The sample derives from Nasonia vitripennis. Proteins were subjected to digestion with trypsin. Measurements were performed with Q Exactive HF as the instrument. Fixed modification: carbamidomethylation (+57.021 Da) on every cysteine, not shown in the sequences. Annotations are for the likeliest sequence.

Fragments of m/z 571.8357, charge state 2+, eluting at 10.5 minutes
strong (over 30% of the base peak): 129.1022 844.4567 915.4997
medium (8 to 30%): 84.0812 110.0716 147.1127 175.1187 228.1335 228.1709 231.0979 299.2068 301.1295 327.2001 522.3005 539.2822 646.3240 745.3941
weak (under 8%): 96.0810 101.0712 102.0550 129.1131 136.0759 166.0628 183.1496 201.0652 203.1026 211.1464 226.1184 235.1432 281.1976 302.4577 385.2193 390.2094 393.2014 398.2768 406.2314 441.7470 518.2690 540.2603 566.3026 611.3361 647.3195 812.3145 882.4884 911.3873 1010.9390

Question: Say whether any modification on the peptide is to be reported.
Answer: The answer is no.

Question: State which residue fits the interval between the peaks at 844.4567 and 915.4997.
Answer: The gap equals 71.0430 and corresponds to alanine (A), which has a residue mass of 71.0371.

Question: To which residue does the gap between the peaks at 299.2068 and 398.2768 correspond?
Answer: That is a gap of 99.0700, so it matches valine (V) (residue mass 99.0684).

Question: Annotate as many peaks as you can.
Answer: [(175.1187, "y1 +R"), (390.2094, "y3 +SQ"), (518.2690, "y4 +Q"), (646.3240, "y5 +Q"), (745.3941, "y6 +V"), (844.4567, "y7 +V"), (915.4997, "y8 +A"), (522.3005, "y9^2+ +K"), (228.1709, "b2 +VK"), (299.2068, "b3 +A"), (398.2768, "b4 +V"), (211.1464, "b2-NH3"), (281.1976, "b3-H2O"), (228.1335, "VQ internal"), (327.2001, "VVQ internal"), (84.0812, "immonium K-NH3"), (101.0712, "immonium Q"), (129.1131, "immonium R")]

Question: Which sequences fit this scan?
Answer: VKAVVQQSQR
ID confidence: confident, 99%

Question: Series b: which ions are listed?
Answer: b2, b3 and b4.